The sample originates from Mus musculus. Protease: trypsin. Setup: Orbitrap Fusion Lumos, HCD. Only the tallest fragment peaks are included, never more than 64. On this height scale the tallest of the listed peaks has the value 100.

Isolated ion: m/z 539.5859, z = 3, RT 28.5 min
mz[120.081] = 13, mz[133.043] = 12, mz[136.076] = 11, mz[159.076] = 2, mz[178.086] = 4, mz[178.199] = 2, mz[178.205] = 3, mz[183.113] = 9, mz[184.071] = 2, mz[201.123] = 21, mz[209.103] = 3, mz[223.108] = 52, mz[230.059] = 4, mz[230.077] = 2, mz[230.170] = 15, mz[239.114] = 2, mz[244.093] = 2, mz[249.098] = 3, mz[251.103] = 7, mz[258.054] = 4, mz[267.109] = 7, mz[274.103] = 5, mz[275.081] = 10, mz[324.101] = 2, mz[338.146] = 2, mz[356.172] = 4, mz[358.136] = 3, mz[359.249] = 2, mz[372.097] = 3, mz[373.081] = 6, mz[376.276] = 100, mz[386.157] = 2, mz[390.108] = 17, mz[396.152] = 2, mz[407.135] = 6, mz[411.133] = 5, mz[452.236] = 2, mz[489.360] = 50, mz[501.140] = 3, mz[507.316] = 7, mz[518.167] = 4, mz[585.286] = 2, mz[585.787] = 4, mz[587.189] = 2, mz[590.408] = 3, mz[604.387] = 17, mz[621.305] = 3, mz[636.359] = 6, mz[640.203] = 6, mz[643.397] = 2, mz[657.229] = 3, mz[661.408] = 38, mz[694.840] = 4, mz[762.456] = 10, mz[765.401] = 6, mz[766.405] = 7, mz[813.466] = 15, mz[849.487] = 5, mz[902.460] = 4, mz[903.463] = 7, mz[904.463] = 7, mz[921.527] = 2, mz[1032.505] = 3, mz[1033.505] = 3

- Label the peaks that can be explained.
  - 133.043: C(cam) immonium
- 136.076: Y immonium
- 159.076: int TG
- 223.108: a2
- 230.077: int ND
- 230.170: cleaved tag
- 244.093: int DQ
- 251.103: b2
- 274.103: int TGD
- 275.081: int C[Carbamidomethyl]N
- 324.101: int YC[Carbamidomethyl]
- 358.136: int NDQ
- 359.249: y1-NH3
- 376.276: y1
- 390.108: int C[Carbamidomethyl]ND
- 411.133: b3
- 489.360: y2
- 518.167: int C[Carbamidomethyl]NDQ
- 604.387: y3
- 640.203: b5
- 643.397: y4-H2O
- 661.408: y4
- 762.456: y5
- 849.487: y6

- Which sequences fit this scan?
  1. SYC[Carbamidomethyl]NDQSTGDIK[TMT6plex] | 0.99